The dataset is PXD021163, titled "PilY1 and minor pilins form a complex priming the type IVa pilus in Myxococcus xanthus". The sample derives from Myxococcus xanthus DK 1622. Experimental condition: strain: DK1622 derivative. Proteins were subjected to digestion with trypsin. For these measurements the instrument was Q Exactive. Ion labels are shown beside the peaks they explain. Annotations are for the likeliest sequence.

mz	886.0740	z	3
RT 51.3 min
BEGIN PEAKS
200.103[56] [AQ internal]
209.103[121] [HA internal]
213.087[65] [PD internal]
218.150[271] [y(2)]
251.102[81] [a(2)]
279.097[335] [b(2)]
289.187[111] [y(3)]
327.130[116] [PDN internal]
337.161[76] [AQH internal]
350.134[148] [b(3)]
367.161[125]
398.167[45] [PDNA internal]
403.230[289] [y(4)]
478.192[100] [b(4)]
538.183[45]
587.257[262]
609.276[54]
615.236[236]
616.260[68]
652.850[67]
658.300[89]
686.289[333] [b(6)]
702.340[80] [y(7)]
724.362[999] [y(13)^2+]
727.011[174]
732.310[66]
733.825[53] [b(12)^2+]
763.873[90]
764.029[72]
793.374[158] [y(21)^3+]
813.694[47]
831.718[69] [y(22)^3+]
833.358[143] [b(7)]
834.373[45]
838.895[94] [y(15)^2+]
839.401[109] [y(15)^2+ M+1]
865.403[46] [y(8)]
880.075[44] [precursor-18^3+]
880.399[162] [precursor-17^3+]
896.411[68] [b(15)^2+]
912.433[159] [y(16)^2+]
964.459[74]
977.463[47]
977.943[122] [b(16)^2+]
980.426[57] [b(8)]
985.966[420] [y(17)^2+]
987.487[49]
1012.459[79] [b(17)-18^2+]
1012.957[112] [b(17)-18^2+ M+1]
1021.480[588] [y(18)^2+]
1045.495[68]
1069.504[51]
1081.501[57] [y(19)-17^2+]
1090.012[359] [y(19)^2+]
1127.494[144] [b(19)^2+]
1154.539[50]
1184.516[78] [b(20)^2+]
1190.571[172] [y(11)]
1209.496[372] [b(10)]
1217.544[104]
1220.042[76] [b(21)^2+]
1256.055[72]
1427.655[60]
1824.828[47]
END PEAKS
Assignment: YDAQHAFFNDTRPEVYSPDNAAK
Conf.: near certain, 99%
Not ruled out: nothing close
Molecular formula: C118H166N32O39 | Error: +0.4 ppm | Bond coverage: 15 of 22 | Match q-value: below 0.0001 | Organism: Myxococcus xanthus | Precursor neutral mass: 2655.200 Da